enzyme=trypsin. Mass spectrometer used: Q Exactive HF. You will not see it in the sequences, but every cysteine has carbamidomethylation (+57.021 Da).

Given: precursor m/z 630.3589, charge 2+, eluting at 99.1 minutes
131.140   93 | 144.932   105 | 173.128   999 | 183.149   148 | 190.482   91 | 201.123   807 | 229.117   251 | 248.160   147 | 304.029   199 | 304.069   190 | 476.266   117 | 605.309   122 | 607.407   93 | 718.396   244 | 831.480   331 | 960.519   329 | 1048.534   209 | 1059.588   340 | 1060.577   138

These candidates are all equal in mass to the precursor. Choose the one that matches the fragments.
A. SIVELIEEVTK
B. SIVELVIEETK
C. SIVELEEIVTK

Chosen: A (SIVELIEEVTK).

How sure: very high
Fragment matches: y2+ 248.160, y4+ 476.266, y5+ 605.309, y6+ 718.396, y7+ 831.480, y8+ 960.519, y9+ 1059.588, b2+ 201.123, a2+ 173.128, internal-VE 229.117